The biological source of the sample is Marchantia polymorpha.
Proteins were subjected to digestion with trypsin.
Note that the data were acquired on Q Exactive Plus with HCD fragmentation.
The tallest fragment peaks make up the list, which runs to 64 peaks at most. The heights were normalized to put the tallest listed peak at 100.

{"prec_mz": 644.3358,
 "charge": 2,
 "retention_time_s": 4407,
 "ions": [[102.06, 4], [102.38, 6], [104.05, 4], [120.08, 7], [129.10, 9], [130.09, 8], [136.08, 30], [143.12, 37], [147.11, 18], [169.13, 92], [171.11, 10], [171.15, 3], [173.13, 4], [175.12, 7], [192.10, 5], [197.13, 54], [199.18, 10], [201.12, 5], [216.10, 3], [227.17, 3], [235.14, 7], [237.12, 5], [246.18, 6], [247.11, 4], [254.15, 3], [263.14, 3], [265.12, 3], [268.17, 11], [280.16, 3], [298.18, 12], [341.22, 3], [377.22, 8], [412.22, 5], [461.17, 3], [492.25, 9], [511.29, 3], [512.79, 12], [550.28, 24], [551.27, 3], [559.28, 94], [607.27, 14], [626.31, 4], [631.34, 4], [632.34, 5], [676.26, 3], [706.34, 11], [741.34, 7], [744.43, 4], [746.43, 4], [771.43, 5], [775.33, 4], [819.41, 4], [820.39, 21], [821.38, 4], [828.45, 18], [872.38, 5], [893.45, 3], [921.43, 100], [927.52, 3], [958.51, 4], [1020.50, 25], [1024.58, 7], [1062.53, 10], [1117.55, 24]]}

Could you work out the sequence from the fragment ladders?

For precursor m/z 644.3358 and charge 2+: neutral mass 1286.657 Da.

From a start of water plus a proton (19.018), the y ions read from the C-terminal end:
y1 147.11: +128.09 = K
y2 246.18: +99.07 = V
y3 377.22: +131.04 = M
y4 492.25: +115.03 = D
y5 607.27: +115.02 = D
y6 706.34: +99.07 = V
y7 820.39: +114.05 = N
y8 921.43: +101.04 = T
y9 1020.50: +99.07 = V
y10 1117.55: +97.05 = P
What remains between the final y ion and the whole peptide (MH+)? 170.11 = possibly A + V, or G + L/I (order not shown)

With a proton (1.007) as the starting point, the b ladder from the N-terminus reads:
b2 171.11: +170.10 = possibly A + V, or G + L/I (order not shown)
b3 268.17: +97.06 = P

From these steps alone: [170.10 Da]PVTNVDDMVK.

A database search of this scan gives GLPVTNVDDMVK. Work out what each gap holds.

GL weighs 170.106, for the gap of 170.10.
Calculated mass 1286.654 Da; observed 1286.657 Da.

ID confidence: 99%
Assigned peaks: imm(M) (104.05) | y1-H2O (129.10) | y1-NH3 (130.09) | a2 (143.12) | y1 (147.11) | int(PV-CO) (169.13) | b2 (171.11) | int(VT-CO) (173.13) | int(PV) (197.13) | int(VT) (201.12) | int(TN) (216.10) | y2 (246.18) | b3 (268.17) | int(PVT-H2O) (280.16) | int(PVT) (298.18) | y3 (377.22) | int(PVTN) (412.22) | int(VDDM) (461.17) | y4 (492.25) | int(PVTNV) (511.29) | y10-H2O++ (550.28) | y10++ (559.28) | y5 (607.27) | int(PVTNVD) (626.31) | y6 (706.34) | y7 (820.39) | y8 (921.43) | y9 (1020.50) | y10 (1117.55)